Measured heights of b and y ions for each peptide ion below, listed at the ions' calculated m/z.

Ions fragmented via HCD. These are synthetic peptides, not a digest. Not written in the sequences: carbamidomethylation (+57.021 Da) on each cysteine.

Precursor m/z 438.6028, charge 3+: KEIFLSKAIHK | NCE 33
147.11 589 y1
234.65 26 y4 2+
258.14 205 b2
284.17 999 y2
298.70 77 y5 2+
342.21 154 y6 2+
371.23 359 b3
397.26 282 y3
398.76 103 y7 2+
459.28 51 b8 2+
468.29 846 y4
472.29 256 y8 2+
518.30 641 b4
528.83 128 y9 2+
584.35 256 b10 2+
593.35 256 y10 2+
596.39 359 y5
631.38 179 b5
683.42 897 y6
718.41 77 b6
796.50 384 y7
917.55 51 b8
943.57 307 y8
1030.63 26 b9

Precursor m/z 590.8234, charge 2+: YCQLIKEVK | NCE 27
147.11 509 y1
246.18 789 y2
324.10 729 b2
375.22 160 y3
429.28 70 y7 2+
452.16 330 b3
468.24 120 b7 2+
503.32 350 y4
509.29 879 y8 2+
517.77 50 b8 2+
565.24 380 b4
616.40 410 y5
678.33 190 b5
729.49 470 y6
806.42 20 b6
857.55 999 y7
935.47 579 b7
1017.58 170 y8
1034.53 350 b8

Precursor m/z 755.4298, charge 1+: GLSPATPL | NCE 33
171.11 80 b2
229.15 999 y2
258.14 100 b3
330.20 270 y3
355.20 50 b4
426.23 70 b5
498.29 280 y5
527.28 410 b6
585.32 40 y6

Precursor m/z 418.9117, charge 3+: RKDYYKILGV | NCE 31
118.09 709 y1
143.11 20 b2 2+
175.11 809 y2
200.62 200 b3 2+
282.15 90 b4 2+
285.20 100 b2
288.19 90 y3
363.68 60 b5 2+
400.23 390 b3
427.73 689 b6 2+
484.27 999 b7 2+
529.37 270 y5
540.81 380 b8 2+
563.29 170 b4
569.32 470 b9 2+
692.43 100 y6
726.36 330 b5
854.45 300 b6
967.54 100 b7

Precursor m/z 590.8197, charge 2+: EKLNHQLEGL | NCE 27
132.10 315 y1
189.12 683 y2
258.14 158 b2
318.17 263 y3
371.23 158 b3
375.70 105 b6 2+
432.24 158 b7 2+
496.76 999 b8 2+
525.27 526 b9 2+
526.30 210 y9 2+
559.31 210 y5
622.33 210 b5
696.37 210 y6
750.39 263 b6
810.41 210 y7
863.47 368 b7
923.49 263 y8
992.52 263 b8
1049.54 105 b9

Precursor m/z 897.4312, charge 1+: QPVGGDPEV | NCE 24
226.12 20 b2
325.19 60 b3
344.18 999 y3
382.21 20 b4
439.23 10 b5
459.21 80 y4
516.23 20 y5
554.26 290 b6
573.25 130 y6
672.32 70 y7
769.37 30 y8
780.35 60 b8

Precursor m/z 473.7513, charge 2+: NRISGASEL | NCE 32
132.10 669 y1
261.14 30 y2
271.15 150 b2
343.68 40 b7 2+
348.18 30 y3
384.24 80 b3
408.20 20 b8 2+
471.27 130 b4
528.29 260 b5
599.33 789 b6
686.36 739 b7
815.40 999 b8

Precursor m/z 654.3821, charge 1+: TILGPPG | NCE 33
173.09 180 y2
215.14 100 b2
270.14 999 y3
327.17 230 y4
328.22 10 b3
385.24 20 b4
440.25 60 y5

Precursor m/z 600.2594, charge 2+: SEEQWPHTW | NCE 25
205.10 60 y1
217.08 719 b2
306.14 70 y2
346.12 240 b3
363.67 20 y5 2+
427.70 20 y6 2+
443.20 280 y3
474.18 250 b4
492.22 90 y7 2+
540.26 999 y4
556.74 20 y8 2+
660.26 190 b5
726.34 559 y5
757.32 20 b6
854.39 220 y6
894.37 20 b7
983.44 609 y7
995.42 30 b8
1112.48 10 y8

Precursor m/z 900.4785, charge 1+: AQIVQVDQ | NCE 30
147.08 110 y1
200.10 789 b2
262.10 180 y2
313.19 999 b3
361.17 90 y3
412.26 380 b4
489.23 170 y4
540.31 250 b5
588.30 30 y5
639.38 130 b6

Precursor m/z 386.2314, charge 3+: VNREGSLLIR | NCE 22
175.12 40 y1
201.15 50 y3 2+
214.12 10 b2
257.69 40 y4 2+
288.20 240 y2
322.16 20 b6 2+
378.70 10 b7 2+
401.29 470 y3
472.29 130 y8 2+
514.37 120 y4
529.31 999 y9 2+
556.28 40 b5
601.40 30 y5
643.32 160 b6
756.40 90 b7